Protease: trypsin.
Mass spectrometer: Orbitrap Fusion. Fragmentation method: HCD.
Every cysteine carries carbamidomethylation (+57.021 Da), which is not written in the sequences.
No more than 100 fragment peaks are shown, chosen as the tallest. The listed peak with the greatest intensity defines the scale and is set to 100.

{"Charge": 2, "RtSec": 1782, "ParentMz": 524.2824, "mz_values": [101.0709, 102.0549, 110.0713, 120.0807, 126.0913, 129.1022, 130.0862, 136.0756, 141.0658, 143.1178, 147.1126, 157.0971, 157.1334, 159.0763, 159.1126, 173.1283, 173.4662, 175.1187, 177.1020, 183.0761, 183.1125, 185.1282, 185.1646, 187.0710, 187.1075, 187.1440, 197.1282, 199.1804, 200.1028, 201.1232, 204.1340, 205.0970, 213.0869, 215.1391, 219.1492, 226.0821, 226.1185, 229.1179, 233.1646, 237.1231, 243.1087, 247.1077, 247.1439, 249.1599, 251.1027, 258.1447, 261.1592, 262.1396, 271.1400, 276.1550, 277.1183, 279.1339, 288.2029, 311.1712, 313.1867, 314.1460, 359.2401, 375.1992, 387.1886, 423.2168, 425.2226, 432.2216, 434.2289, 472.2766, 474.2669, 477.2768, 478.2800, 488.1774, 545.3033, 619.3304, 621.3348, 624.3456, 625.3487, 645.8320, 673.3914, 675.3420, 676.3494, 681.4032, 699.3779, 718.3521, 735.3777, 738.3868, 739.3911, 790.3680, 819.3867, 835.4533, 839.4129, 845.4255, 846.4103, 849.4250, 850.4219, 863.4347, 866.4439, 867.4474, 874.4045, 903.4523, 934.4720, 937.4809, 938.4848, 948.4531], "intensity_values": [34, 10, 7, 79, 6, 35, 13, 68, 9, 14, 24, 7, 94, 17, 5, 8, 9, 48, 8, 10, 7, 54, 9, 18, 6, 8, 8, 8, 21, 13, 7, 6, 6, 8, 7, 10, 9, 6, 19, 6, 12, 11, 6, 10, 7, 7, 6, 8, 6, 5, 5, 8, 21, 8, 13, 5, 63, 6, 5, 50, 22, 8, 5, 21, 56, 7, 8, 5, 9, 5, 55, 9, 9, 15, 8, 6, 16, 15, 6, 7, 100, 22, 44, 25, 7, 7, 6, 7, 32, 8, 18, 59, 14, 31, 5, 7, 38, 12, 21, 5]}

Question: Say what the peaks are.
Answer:
- y1, 175.12
- y2, 288.20
- y3, 359.24
- y4, 474.27
- y5, 621.33
- y5 2+, 311.17
- y6, 735.38
- y7, 863.43
- y7 2+, 432.22
- y8, 934.47
- b2, 185.13
- b3, 313.19
- y6-NH3, 718.35
- y7-H2O, 845.43
- y7-NH3, 846.41
- y7-H2O 2+, 423.22
- a2, 157.13
- int DA-CO, 159.08
- int DA, 187.07
- int AQ, 200.10
- int QN, 243.11
- int AQN, 314.15
- Q immonium, 101.07
- F immonium, 120.08

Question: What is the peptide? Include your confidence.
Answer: LAQNFDALR
Estimated probability: 0.99